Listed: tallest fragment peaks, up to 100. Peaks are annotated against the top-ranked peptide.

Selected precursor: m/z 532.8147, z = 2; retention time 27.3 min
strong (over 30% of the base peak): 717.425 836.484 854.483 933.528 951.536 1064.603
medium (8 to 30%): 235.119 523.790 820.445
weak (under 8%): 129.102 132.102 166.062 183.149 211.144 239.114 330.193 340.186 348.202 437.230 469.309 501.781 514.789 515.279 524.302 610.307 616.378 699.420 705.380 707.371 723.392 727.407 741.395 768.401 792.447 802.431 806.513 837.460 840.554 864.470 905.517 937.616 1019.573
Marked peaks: 132.102 (y1 +L) | 616.378 (y5) | 717.425 (y6 +T) | 854.483 (y7 +H) | 951.536 (y8 +P) | 211.144 (b2 +IP) | 348.202 (b3 +H) | 820.445 (b7) | 933.528 (b8 +I) | 699.420 (y6-H2O) | 837.460 (y7-NH3) | 330.193 (b3-H2O) | 802.431 (b7-H2O) | 183.149 (a2) | 792.447 (a7) | 524.302 (prec-NH3^2) | 235.119 (int(PH)) | 239.114 (int(HT))
Top candidate: IPHTNRTIL, probability 99%
Theoretical neutral mass: 1063.6138 Da | Matched intensity: 64% | Cleavages seen: 6 of 8 | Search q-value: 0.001 | Protein: SLAM family member 7 (SLAMF7, Q9NQ25) | Location: 287-295 | Protein's organism: Homo sapiens | Precursor neutral mass: 1063.615 Da

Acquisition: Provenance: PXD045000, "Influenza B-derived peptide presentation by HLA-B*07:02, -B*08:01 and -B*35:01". Organism of origin: Homo sapiens. Conditions of this sample: strain: C1R.B*07:02; material: B-lymphoblastoid cells; genotype: transfected with HLA-B*07:02; treatment: uninfected; extract: HLA class I peptides immunopurified with W6/32 antibody; fraction: pool 5. These peptides were analyzed without prior protease digestion. The spectra were recorded on Q Exactive.